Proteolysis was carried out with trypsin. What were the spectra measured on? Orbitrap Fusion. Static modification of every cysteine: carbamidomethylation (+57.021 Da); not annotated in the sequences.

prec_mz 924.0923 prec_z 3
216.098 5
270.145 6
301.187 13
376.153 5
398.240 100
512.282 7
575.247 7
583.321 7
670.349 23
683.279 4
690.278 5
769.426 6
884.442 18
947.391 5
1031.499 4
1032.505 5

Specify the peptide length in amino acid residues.
It has 25 residues.

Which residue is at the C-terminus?
Residue: lysine (K).

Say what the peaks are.
  301.187 y3 +PGK
  398.240 y4 +P
  512.282 y5 +N
  583.321 y6 +A
  670.349 y7 +S
  769.426 y8 +V
  884.442 y9 +D
  1031.499 y10 +F
  376.153 b3 +LDM(ox)
  575.247 b5 +AQ
  690.278 b6 +D
  947.391 b8 +WA
  1032.505 y19-NH3 2+
  216.098 TN internal

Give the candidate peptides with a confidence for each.
LDM(ox)AQDWATTNTLDFFDVSANPPGK (0.99)

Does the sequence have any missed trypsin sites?
Missed cleavages: none.

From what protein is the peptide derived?
Intraflagellar transport protein 27 (IFT27, A8HN58), residues 149 to 173.

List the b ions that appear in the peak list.
b3, b5, b6 and b8.

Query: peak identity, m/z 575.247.
The annotation at m/z 575.247 is b5, which stands for the first 5 residues (LDMAQ), charge 1+.